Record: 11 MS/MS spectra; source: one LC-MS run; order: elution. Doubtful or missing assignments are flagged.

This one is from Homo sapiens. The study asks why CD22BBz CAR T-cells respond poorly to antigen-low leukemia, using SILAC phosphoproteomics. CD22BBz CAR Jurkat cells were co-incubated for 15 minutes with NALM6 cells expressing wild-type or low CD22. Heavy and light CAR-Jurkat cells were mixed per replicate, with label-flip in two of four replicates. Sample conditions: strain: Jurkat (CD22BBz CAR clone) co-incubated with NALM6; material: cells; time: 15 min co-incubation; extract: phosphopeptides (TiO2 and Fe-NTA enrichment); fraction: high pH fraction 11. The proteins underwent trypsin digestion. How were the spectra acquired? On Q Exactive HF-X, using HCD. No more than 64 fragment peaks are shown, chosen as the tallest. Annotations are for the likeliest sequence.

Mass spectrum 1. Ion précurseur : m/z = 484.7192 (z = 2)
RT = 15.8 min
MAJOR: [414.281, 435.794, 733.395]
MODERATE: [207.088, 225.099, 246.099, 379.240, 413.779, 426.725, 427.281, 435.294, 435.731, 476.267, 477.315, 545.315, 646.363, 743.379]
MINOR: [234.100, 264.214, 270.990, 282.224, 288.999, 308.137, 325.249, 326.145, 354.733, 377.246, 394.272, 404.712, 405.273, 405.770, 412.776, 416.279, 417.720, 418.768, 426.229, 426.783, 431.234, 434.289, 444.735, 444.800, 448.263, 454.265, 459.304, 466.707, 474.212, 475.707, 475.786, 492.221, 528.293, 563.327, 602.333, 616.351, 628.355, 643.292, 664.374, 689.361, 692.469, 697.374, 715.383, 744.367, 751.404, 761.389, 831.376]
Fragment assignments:
  379.240 y3 +PTR(+6.02)
  643.292 y5 +PS(+79.97)
  831.376 y7 +ST
  225.099 b2 +HS
  326.145 b3 +T
  448.263 y4-H3PO4
  545.315 y5-H3PO4
  646.363 y6-H3PO4
  733.395 y7-H3PO4
  207.088 b2-H2O
  308.137 b3-H2O
  492.221 b5-H3PO4
  435.731 parent-H3PO4^2
Peptide call: HSTPS(+79.97)PTR(+6.02) (secure)

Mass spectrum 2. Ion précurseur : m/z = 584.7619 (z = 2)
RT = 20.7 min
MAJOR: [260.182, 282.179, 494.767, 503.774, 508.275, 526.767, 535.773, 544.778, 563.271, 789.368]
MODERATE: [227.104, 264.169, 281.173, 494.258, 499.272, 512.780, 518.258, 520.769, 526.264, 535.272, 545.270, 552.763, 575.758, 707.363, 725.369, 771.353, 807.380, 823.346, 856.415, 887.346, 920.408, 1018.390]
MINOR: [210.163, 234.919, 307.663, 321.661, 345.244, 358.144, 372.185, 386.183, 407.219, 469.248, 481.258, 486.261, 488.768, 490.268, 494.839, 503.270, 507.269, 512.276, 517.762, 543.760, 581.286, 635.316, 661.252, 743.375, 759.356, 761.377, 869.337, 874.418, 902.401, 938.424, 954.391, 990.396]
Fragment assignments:
  282.179 y2 +MK(+4.03)
  508.275 y4 +PE
  260.182 b2 +R(+6.02)P
  407.219 b3 +M(+15.99)
  494.258 b4 +S
  661.252 b5 +S(+79.97)
  887.346 b7 +PE
  1018.390 b8 +M
  264.169 y2-H2O
  490.268 y4-H2O
  563.271 b5-H3PO4
  789.368 b7-H3PO4
  823.346 b7-CH4SO
  869.337 b7-H2O
  920.408 b8-H3PO4
  954.391 b8-CH4SO
  990.396 a8
  535.773 parent-H3PO4^2
  552.763 parent-CH4SO^2
  575.758 parent-H2O^2
  227.104 int PE
  358.144 int PEM
Peptide call: R(+6.02)PM(+15.99)SS(+79.97)PEMK(+4.03) (probable); or R(+6.02)PM(+15.99)S(+79.97)SPEMK(+4.03) (outside chance)
Positional isomers that this scan does not fully resolve.

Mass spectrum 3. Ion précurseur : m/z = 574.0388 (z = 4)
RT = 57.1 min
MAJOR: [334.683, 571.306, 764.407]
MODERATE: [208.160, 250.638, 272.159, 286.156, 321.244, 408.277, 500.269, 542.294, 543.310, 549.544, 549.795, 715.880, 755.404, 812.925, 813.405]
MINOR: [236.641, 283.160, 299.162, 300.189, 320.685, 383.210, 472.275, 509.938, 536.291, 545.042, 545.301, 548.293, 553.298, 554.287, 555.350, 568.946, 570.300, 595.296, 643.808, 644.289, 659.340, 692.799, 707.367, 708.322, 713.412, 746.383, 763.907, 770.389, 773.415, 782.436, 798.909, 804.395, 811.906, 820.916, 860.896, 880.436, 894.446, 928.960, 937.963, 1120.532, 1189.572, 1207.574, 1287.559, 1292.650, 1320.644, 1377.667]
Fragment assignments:
  208.160 y2 +GK(+4.03)
  321.244 y3 +L
  408.277 y4 +S
  555.350 y5 +F
  713.412 y7 +GT
  643.808 y11^2
  708.322 y12^2 +E
  300.189 b2 +HR(+6.02)
  500.269 b4 +AE
  250.638 b4^2
  571.306 b5 +A
  286.156 b5^2
  334.683 b6^2 +P
  383.210 b7^2 +P
  707.367 b12^2
  782.436 y8-H3PO4
  659.340 y12-H3PO4^2
  715.880 y13-H3PO4^2
  764.407 y14-H3PO4^2
  804.395 y14-H2O^2
  283.160 b2-NH3
  553.298 b5-H2O
  770.389 b14-H3PO4^2
  820.916 b15-H3PO4^2
  860.896 b15-H2O^2
  894.446 b16-H3PO4^2
  937.963 b17-H3PO4^2
  472.275 a4
  543.310 a5
  549.544 parent-H3PO4^4
  746.383 int PLER(+6.02)ED
  549.795 parent-H3PO4^4 13C
Peptide call: HR(+6.02)AEAPPLER(+6.02)EDS(+79.97)GTFSLGK(+4.03) (secure)

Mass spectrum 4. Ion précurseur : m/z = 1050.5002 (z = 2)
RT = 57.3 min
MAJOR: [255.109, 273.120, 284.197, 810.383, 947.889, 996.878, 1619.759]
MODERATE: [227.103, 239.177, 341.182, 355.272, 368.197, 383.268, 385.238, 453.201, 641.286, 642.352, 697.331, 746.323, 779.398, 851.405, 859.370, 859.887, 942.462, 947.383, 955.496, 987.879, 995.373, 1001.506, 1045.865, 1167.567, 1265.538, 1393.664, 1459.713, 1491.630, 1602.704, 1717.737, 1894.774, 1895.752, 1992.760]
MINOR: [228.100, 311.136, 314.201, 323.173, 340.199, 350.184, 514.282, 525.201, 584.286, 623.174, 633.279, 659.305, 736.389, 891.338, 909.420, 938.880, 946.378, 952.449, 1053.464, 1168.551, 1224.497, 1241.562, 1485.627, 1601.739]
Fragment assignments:
  851.405 y6
  1053.464 y8 +SD
  1265.538 y10 +PD
  633.279 y10^2
  1491.630 y12 +PE
  746.323 y12^2
  1717.737 y14 +PE
  859.370 y14^2
  284.197 b3 +ALV
  383.268 b4 +V
  1167.567 y10-H3PO4
  584.286 y10-H3PO4^2
  1393.664 y12-H3PO4
  697.331 y12-H3PO4^2
  1619.759 y14-H3PO4
  810.383 y14-H3PO4^2
  355.272 a4
  1001.506 parent-H3PO4^2
  227.103 int PE
  453.201 int PEPE
Peptide call: ALVVPEPEPDSDS(+79.97)NQER(+6.02)K(+4.03) (probable)

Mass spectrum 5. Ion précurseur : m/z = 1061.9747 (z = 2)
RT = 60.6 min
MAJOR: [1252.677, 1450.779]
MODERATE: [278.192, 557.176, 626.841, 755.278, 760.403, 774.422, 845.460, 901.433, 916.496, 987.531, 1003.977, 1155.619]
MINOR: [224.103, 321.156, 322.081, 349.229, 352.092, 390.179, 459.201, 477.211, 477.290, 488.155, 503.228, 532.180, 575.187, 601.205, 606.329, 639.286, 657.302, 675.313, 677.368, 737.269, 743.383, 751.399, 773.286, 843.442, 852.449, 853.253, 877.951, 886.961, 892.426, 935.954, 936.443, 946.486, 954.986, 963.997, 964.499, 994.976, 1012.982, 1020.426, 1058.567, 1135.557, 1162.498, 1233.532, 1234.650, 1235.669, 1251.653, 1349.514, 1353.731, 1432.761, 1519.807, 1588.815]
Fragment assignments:
  278.192 y2 +PR(+6.02)
  349.229 y3 +A
  477.290 y4 +Q
  606.329 y5 +E
  677.368 y6 +A
  774.422 y7 +P
  845.460 y8 +A
  916.496 y9 +A
  987.531 y10 +A
  1058.567 y11 +A
  1155.619 y12 +P
  1252.677 y13 +P
  626.841 y13^2
  1353.731 y14 +T
  1450.779 y15 +P
  901.433 y18^2 +PSS(+79.97)
  322.081 b3 +GPS(+79.97)
  1349.514 b14
  1432.761 y15-H2O
  1519.807 y16-H3PO4
  760.403 y16-H3PO4^2
  852.449 y18-H3PO4^2
  892.426 y18-H2O^2
  935.954 y19-H3PO4^2
  224.103 b3-H3PO4
  321.156 b4-H3PO4
  488.155 b5-H2O
  575.187 b6-H3PO4
  773.286 b8-H3PO4
  853.253 b8-H2O
  1012.982 parent-H3PO4^2
  352.092 int S(+79.97)PS
Peptide call: GPS(+79.97)PSS(+79.97)PTPPAAAAPAEQAPR(+6.02) (probable)

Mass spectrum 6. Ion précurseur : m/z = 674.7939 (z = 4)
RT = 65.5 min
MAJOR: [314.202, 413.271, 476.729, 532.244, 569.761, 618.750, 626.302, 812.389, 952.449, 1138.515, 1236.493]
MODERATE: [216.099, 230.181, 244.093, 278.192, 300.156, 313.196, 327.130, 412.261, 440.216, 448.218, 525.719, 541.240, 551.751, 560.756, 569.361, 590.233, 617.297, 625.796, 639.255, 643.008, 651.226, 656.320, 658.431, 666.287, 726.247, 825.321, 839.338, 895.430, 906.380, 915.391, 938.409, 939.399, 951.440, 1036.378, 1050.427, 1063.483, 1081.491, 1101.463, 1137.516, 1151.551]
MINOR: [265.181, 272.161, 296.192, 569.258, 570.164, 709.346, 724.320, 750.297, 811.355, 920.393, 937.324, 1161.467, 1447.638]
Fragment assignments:
  265.181 y2 +NK(+4.03)
  656.320 y5 +DEF
  216.099 b2 +SQ
  1447.638 b12
  724.320 b12^2
  1151.551 y10-H3PO4
  327.130 b3-H2O
  915.391 b16-H3PO4^2
Peptide call: SQEEPK(+4.03)DTFEHDPSES(+79.97)IDEFNK(+4.03) (outside chance); or SQEEPK(+4.03)DTFEHDPS(+79.97)ESIDEFNK(+4.03) (outside chance)
Positional isomers that this scan does not fully resolve.

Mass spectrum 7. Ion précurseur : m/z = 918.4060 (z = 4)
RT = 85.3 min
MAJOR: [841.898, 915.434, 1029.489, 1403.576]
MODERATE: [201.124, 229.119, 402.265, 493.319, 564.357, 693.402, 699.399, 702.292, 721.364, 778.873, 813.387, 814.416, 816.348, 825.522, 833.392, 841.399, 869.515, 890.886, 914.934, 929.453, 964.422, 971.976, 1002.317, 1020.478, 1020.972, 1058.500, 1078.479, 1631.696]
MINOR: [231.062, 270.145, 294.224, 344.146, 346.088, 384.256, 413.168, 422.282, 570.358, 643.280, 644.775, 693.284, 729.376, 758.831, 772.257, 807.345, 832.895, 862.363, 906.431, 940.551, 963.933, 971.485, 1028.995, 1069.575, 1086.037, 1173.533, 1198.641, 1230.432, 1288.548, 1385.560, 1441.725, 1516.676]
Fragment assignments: nothing assigned
Peptide call: no confident match

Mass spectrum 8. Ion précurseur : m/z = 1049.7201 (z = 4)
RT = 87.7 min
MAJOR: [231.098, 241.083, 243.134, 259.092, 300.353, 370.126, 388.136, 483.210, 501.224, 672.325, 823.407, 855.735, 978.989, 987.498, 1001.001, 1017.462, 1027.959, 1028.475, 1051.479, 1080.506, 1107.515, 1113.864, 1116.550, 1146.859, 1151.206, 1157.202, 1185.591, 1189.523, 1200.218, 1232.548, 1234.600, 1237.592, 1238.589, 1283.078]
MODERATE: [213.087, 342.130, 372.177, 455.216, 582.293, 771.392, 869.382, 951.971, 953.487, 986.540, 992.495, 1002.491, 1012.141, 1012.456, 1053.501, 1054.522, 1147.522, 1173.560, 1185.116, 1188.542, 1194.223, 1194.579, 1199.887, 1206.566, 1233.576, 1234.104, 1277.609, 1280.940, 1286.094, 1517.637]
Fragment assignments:
  869.382 y7
  1053.501 y9 +AI
  1189.523 y31^3
  1232.548 y32^3 +E
  1017.462 y35^4 +EEL
  259.092 b2 +EE
  388.136 b3 +E
  501.224 b4 +L
  1188.542 b31^3
  672.325 y6-H3PO4
  771.392 y7-H3PO4
  1277.609 y11-H2O
  951.971 y17-H3PO4^2
  987.498 y18-H3PO4^2
  1027.959 y18-NH3^2
  1116.550 y20-H3PO4^2
  1237.592 y22-H3PO4^2
  241.083 b2-H2O
  370.126 b3-H2O
  483.210 b4-H2O
  231.098 a2
  372.177 int EEL
Peptide call: EEELEETGNQHNDVEIEEAGEEEEK(+4.03)EIAIVHS(+79.97)DAEK(+4.03) (probable)

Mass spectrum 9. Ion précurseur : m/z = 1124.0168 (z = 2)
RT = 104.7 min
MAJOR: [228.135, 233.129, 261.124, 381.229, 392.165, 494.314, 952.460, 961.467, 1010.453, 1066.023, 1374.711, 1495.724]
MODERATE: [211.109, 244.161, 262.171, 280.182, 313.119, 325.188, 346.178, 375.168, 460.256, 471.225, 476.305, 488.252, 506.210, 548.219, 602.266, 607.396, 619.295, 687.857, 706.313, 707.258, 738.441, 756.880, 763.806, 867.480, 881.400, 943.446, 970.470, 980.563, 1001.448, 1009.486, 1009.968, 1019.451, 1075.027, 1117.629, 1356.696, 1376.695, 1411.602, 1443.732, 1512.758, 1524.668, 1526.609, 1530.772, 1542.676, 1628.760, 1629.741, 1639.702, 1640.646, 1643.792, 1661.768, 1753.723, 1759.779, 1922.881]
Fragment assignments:
  280.182 y2 +EK(+4.03)
  381.229 y3 +T
  494.314 y4 +L
  607.396 y5 +I
  738.441 y6 +M
  867.480 y7 +E
  980.563 y8 +I
  1117.629 y9 +H
  1374.711 y11 +PC(+57.02)
  687.857 y11^2
  1628.760 y13 +SS(+79.97)
  1759.779 y14 +M
  1010.453 y16^2 +PY
  228.135 b2 +IN
  325.188 b3 +P
  488.252 b4 +Y
  619.295 b5 +M
  1640.646 b13
  1753.723 b14 +I
  262.171 y2-H2O
  476.305 y4-H2O
  1356.696 y11-H2O
  1443.732 y12-H3PO4
  1524.668 y12-NH3
  1530.772 y13-H3PO4
  961.467 y16-H3PO4^2
  1001.448 y16-H2O^2
  211.109 b2-NH3
  471.225 b4-NH3
  602.266 b5-NH3
  1411.602 b12-H3PO4
  1542.676 b13-H3PO4
  460.256 a4
  1075.027 parent-H3PO4^2
  233.129 int PY-CO
  261.124 int PY
  375.168 int NPY
  392.165 int PYM
  506.210 int NPYM
Peptide call: INPYMSS(+79.97)PC(+57.02)HIEMILTEK(+4.03) (probable)

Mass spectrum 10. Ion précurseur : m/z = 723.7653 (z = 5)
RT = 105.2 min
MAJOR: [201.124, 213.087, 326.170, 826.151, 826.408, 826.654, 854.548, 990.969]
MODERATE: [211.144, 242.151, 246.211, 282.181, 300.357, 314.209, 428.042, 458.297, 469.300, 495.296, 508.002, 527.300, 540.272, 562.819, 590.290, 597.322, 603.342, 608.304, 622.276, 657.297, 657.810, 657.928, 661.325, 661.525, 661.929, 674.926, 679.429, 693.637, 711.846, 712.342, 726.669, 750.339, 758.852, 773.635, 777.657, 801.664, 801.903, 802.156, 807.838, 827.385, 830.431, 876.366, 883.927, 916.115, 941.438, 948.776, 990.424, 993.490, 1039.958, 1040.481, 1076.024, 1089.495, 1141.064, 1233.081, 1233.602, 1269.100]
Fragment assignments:
  540.272 y4
  657.297 y10^2
  807.838 y13^2 +ADD
  876.366 y14^2 +H
  622.276 y15^3 +L
  990.424 y16^2 +D
  1039.958 y17^2 +V
  693.637 y17^3
  1089.495 y18^2 +V
  726.669 y18^3
  750.339 y19^3 +A
  948.776 y25^3
  201.124 b2 +SL
  314.209 b3 +I
  608.304 y10-H3PO4^2
  758.852 y13-H3PO4^2
  827.385 y14-H3PO4^2
  883.927 y15-H3PO4^2
  941.438 y16-H3PO4^2
  990.969 y17-H3PO4^2
  1076.024 y19-H3PO4^2
  1233.081 y22-H3PO4^2
  242.151 int LAG
  282.181 int PLA
  326.170 int IPD
Peptide call: SLIPDIK(+4.03)PLAGQEAVVDLHADDSR(+6.02)IS(+79.97)EDETER(+6.02) (favoured); or SLIPDIK(+4.03)PLAGQEAVVDLHADDS(+79.97)R(+6.02)ISEDETER(+6.02) (outside chance)
Positional isomers that this scan does not fully resolve.

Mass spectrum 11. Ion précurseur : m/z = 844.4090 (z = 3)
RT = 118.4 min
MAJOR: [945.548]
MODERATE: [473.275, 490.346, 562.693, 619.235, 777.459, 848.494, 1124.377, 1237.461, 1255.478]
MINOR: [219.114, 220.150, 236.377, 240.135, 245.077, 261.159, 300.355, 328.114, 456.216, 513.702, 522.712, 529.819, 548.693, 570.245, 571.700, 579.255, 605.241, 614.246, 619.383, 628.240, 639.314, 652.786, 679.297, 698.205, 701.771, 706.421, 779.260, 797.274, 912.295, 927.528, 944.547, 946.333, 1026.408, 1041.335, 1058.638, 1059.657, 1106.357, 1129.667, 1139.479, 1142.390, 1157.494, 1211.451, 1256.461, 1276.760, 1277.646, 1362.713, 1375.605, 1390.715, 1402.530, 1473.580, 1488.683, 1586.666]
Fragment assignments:
  490.346 y4
  619.383 y5 +E
  706.421 y6 +S
  777.459 y7 +A
  848.494 y8 +A
  945.548 y9 +P
  473.275 y9^2
  1058.638 y10 +L
  529.819 y10^2
  1129.667 y11 +A
  1276.760 y12 +F
  220.150 b2 +R(+6.02)G
  698.205 b6
  797.274 b7 +V
  912.295 b8 +D
  1041.335 b9 +E
  1142.390 b10 +T
  571.700 b10^2
  1255.478 b11 +L
  628.240 b11^2
  1402.530 b12 +F
  701.771 b12^2
  1473.580 b13 +A
  1586.666 b14 +L
  927.528 y9-H2O
  779.260 b7-H2O
  1124.377 b10-H2O
  522.712 b10-H3PO4^2
  562.693 b10-H2O^2
  1157.494 b11-H3PO4
  1237.461 b11-H2O
  579.255 b11-H3PO4^2
  619.235 b11-H2O^2
  652.786 b12-H3PO4^2
  1375.605 b13-H3PO4
  1488.683 b14-H3PO4
  219.114 int FA
  240.135 int PAA
  245.077 int DE
  261.159 int LF
Peptide call: R(+6.02)GS(+79.97)S(+79.97)GSVDETLFALPAASEPVIR(+6.02) (favoured); or R(+6.02)GS(+79.97)SGS(+79.97)VDETLFALPAASEPVIR(+6.02) (outside chance); or R(+6.02)GSS(+79.97)GS(+79.97)VDETLFALPAASEPVIR(+6.02) (outside chance)
Positional isomers that this scan does not fully resolve.